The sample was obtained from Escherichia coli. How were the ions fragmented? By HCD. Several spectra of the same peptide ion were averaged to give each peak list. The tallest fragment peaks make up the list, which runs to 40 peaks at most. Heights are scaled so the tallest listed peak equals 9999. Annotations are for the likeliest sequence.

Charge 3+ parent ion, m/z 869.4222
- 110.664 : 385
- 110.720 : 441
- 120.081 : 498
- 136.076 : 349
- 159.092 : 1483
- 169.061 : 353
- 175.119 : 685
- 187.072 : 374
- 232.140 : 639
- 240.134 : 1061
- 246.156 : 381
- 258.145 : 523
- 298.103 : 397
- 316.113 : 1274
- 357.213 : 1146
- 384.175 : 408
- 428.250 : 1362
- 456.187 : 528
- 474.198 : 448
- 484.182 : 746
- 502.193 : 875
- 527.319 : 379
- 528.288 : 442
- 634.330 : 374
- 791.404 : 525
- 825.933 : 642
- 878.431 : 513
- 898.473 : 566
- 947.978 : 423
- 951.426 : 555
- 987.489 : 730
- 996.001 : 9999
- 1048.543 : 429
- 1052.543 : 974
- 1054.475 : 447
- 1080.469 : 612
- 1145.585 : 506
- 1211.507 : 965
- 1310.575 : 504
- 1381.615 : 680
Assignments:
y(1): 175.12
y(14)++: 825.93
b(2): 187.07
b(3): 316.11
b(4): 502.19
y(17)-H2O++: 987.49
b(2)-H2O: 169.06
b(3)-H2O: 298.10
b(4)-H2O: 484.18
a(4): 474.20
F immonium: 120.08
W immonium: 159.09
Proposed sequence: EGEWIPN(deam)EFGGRENLEAIEFLR
How sure: 0.85
Next best: EGEWIPNEFGGREN(deam)LEAIEFLR, probability 0.05
The site of the modification is ambiguous.
Modified residues: deamidation on N7; Formula: C117H172N30O38; Intensity explained: 25%; Bonds covered: 5 of 21; Source protein: 1,4-alpha-glucan branching enzyme GlgB (glgB, P07762); Residues the ladder does not order: E1-G2, I5-E8, F9-L21